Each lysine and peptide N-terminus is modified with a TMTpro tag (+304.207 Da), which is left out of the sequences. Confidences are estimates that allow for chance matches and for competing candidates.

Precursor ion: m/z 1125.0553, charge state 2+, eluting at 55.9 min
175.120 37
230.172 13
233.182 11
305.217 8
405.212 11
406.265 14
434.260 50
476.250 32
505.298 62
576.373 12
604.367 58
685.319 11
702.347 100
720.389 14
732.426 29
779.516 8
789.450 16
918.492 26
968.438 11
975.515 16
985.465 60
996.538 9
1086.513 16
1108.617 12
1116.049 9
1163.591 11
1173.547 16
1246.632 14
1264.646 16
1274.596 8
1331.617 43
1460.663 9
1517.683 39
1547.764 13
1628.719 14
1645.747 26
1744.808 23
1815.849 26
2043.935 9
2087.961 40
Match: EAVQGEGTSTPGEPEATER - very strong
Modifications: only the fixed ones; Error: +8.0 ppm; Matched intensity: 88%; Bonds covered: 14 of 18; Species: Mus musculus
Labelled peaks: 175.120 y1+, 305.217 intact tag, 405.212 y3+, 406.265 a1+, 434.260 b1+, 476.250 y4+, 505.298 b2+, 576.373 a3+, 604.367 b3+, 685.319 y6-NH3+, 702.347 y6+, 732.426 b4+, 789.450 b5+, 918.492 b6+, 968.438 y9-NH3+, 975.515 b7+, 985.465 y9+, 1086.513 y10+, 1116.049 p-H2O++, 1163.591 b9+, 1173.547 y11+, 1246.632 b10-H2O+, 1264.646 b10+, 1274.596 y12+, 1331.617 y13+, 1460.663 y14+, 1517.683 y15+, 1547.764 b13+, 1628.719 y16-NH3+, 1645.747 y16+, 1744.808 y17+, 1815.849 y18+

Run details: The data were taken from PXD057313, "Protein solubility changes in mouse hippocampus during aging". The biological material was derived from Mus musculus. Experimental condition: run type: fraction series; material: hippocampus; fraction: 8. Cleavage enzyme: trypsin. Acquisition: HCD on Orbitrap Exploris 480.